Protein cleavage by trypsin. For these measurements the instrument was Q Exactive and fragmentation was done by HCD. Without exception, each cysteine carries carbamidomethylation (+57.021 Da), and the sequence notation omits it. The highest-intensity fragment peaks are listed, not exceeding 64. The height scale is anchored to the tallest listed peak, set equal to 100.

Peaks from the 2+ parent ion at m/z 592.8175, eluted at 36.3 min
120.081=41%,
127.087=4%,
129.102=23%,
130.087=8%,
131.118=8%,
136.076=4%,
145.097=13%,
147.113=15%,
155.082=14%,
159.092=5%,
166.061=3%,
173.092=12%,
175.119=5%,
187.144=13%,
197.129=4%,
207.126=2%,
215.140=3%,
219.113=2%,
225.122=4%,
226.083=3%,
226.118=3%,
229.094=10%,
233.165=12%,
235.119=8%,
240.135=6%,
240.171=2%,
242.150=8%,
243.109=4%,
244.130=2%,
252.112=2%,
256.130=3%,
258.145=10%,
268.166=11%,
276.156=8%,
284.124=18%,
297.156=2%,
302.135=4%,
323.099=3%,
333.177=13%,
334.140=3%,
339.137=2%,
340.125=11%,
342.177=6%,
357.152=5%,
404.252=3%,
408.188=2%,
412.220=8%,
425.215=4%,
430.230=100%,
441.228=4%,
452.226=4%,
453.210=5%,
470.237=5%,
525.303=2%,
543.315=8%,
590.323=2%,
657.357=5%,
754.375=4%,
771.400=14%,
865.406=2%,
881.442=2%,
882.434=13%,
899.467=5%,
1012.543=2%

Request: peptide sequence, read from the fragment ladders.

Taking the precursor at m/z 592.8175 with its charge of 2+, we get a neutral mass of 1183.620 Da.

From the C-terminus, the y series, with water plus one proton (19.018) as its origin:
y1 147.113: +128.095 = K
y2 276.156: +129.043 = E
y3 333.177: +57.021 = G
y4 430.230: +97.053 = P
y5 543.315: +113.085 = L/I
y6 657.357: +114.042 = N
y7 771.400: +114.043 = N
y8 899.467: +128.067 = Q
y9 1012.543: +113.076 = L/I
Step from the last y ion to MH+: 172.08 = a gap, perhaps A + T

Result: [172.08]LQNNLPGEK, incomplete where a mass is shown. L is written for L/I.

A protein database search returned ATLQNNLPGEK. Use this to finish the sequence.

172.08 = AT (calculated 172.085)
The peptide's calculated mass is 1183.620 Da.

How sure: near certain, 99%
Annotation: 129.102 (y1-H2O), 130.087 (y1-NH3), 145.097 (a2), 147.113 (y1), 155.082 (b2-H2O), 173.092 (b2), 187.144 (internal TL-CO), 197.129 (internal TL-H2O), 215.140 (internal TL), 229.094 (internal NN), 242.150 (internal LQ), 243.109 (internal QN), 258.145 (y2-H2O), 268.166 (b3-H2O), 276.156 (y2), 284.124 (internal PGE), 333.177 (y3), 342.177 (internal NNL), 357.152 (internal QNN), 412.220 (y4-H2O), 430.230 (y4), 441.228 (y8-H2O²⁺), 470.237 (internal LQNN), 525.303 (y5-H2O), 543.315 (y5), 657.357 (y6), 754.375 (y7-NH3), 771.400 (y7), 881.442 (y8-H2O), 882.434 (y8-NH3), 899.467 (y8), 1012.543 (y9)